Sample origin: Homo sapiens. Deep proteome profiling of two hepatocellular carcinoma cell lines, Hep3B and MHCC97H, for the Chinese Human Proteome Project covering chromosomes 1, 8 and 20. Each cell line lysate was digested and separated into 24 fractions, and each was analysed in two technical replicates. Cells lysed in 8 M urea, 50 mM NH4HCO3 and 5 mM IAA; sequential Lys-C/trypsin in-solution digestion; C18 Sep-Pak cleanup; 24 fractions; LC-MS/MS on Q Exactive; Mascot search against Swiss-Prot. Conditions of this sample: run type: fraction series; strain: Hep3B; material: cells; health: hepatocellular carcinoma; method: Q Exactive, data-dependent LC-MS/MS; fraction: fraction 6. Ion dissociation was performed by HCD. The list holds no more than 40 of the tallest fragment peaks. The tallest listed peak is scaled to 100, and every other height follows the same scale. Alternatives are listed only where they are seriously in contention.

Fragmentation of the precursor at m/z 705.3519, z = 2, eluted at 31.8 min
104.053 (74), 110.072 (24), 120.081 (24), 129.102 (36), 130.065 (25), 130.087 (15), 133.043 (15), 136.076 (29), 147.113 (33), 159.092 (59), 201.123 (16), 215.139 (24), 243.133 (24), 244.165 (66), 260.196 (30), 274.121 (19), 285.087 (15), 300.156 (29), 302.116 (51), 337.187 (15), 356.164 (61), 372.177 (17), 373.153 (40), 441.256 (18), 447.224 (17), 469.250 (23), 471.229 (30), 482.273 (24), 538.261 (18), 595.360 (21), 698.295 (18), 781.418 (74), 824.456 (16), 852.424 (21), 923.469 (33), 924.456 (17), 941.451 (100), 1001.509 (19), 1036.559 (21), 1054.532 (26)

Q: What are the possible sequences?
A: [Gln->pyro-Glu]-QIMLC[Carbamidomethyl]GEITHPK - very high

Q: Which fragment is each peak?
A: 147.113: y1, 244.165: y2, 482.273: y4, 595.360: y5, 781.418: y7, 941.451: y8, 471.229: y8^2, 1054.532: y9, 356.164: b3, 469.250: b4, 129.102: y1-H2O, 130.087: y1-NH3, 441.256: a4, 215.139: IT internal, 243.133: EI internal, 274.121: LC[Carbamidomethyl] internal, 300.156: GEI internal, 104.053: imm M, 110.072: imm H, 133.043: imm C(cam)

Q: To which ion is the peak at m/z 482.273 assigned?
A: Identity of m/z 482.273: y4 - the last 4 residues (THPK), charge 1+.

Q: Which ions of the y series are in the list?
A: y1, y2, y4, y5, y7, y8 and y9.

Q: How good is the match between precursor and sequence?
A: m/z (calc) = 705.3494; error = +3.5 ppm.

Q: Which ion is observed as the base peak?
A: The peak at m/z 941.451 belongs to y8, i.e. the last 8 residues (CGEITHPK), charge 1+.